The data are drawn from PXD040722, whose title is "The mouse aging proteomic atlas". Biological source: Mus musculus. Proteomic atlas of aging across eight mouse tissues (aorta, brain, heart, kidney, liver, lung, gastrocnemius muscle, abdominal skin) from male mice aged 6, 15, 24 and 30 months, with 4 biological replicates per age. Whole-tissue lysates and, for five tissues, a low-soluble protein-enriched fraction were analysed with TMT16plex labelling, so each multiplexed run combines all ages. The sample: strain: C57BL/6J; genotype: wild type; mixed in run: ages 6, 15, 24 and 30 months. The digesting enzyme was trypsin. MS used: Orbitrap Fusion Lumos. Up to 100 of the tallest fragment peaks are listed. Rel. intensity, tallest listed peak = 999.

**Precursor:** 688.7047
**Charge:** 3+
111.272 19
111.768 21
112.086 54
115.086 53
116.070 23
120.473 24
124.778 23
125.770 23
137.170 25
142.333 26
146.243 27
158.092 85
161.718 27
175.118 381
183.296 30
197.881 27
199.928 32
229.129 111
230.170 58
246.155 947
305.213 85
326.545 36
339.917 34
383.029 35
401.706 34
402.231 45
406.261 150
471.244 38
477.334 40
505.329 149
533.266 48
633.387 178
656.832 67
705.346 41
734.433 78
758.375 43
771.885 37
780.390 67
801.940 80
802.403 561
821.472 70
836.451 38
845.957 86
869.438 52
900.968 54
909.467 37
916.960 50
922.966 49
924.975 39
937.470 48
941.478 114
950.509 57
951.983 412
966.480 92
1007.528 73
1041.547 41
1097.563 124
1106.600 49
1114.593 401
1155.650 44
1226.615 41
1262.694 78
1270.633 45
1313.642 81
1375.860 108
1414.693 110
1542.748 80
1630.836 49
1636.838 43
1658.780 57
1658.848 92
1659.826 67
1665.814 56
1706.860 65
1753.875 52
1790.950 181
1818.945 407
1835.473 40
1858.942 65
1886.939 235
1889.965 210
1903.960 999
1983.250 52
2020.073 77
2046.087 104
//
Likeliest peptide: [TMTpro]-TVQTSEGVRPTAASEAR
Reliability: near certain
PTMs: a TMTpro tag on the N-terminus | Precursor mass error: -0.4 ppm | Explained intensity: 57% | Cleavages seen: 14 of 16 | Order taken from the database: T11-A12, S14-E15
Peak annotations: 112.09 = imm R-NH3, 158.09 = y(1)-NH3, 175.12 = y(1), 229.13 = y(2)-NH3, 246.16 = y(2), 305.21 = cleaved tag, 401.71 = y(8)++, 406.26 = b(1), 471.24 = y(9)-NH3++, 477.33 = a(2), 505.33 = b(2), 533.27 = y(5), 633.39 = b(3), 656.83 = y(13)-H2O++, 705.35 = y(7), 734.43 = b(4), 780.39 = y(15)++, 801.94 = b(13)++, 802.40 = y(8), 821.47 = b(5), 836.45 = b(14)-H2O++, 900.97 = b(15)-H2O++, 941.48 = y(9)-NH3, 950.51 = b(6), 1007.53 = b(7), 1097.56 = y(11)-NH3, 1106.60 = b(8), 1114.59 = y(11), 1226.62 = y(12)-NH3, 1262.69 = b(9), 1313.64 = y(13)-NH3, 1414.69 = y(14)-NH3, 1542.75 = y(15)-NH3, 1658.85 = y(16), 1790.95 = a(15), 1818.95 = b(15)